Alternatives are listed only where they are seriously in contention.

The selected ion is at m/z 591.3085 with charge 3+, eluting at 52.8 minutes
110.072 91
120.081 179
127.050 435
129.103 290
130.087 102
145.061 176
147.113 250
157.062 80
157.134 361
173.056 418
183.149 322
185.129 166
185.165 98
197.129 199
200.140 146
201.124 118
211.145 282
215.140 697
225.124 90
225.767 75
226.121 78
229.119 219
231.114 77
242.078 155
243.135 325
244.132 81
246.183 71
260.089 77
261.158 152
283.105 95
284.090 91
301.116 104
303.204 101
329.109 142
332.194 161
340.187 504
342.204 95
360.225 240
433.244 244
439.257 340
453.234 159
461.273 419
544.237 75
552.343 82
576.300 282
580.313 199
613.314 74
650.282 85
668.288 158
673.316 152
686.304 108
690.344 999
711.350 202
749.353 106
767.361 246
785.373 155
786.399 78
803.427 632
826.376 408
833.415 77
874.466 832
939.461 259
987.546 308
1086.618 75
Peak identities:
y1-H2O 129.103
y1-NH3 130.087
a2 145.061
y1 147.113
int. IA-CO 157.134
b2 173.056
int. PL-CO 183.149
int. IA 185.129
int. EV-CO 201.124
int. PL 211.145
int. LE-CO 215.140
int. LE-H2O 225.124
int. EV 229.119
b3-H2O 242.078
int. LE 243.135
y2 246.183
b3 260.089
y3 303.204
b4-H2O 329.109
int. PLE 340.187
int. LEV 342.204
y4 360.225
int. PLEV 439.257
y5 461.273
int. PLEVI 552.343
y6 576.300
b7-H2O 668.288
y7-NH3 673.316
b7 686.304
y7 690.344
b8-H2O 767.361
b8 785.373
y8-NH3 786.399
y8 803.427
y9 874.466
y10 987.546
y11 1086.618
Peptide matches:
1. GDSSPLEVIAINDTGGVK, probability 99%
Molecular formula: C75H126N20O29
Explained intensity: 71%
Measured neutral mass: 1770.904 Da

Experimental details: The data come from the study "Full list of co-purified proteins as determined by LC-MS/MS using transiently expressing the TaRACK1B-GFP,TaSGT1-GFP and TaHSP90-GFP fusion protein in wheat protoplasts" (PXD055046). Sample: Triticum aestivum. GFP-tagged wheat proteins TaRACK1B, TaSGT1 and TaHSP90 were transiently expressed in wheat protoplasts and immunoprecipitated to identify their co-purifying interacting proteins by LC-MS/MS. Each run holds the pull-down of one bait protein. Recorded for this sample: material: protoplasts; genotype: transient expression of TaSGT1-GFP; treatment: bait TaSGT1-GFP; time: 16 h after transfection; extract: immunoprecipitation eluate. Enzymatic digestion was performed using trypsin. Precursors were fragmented using HCD.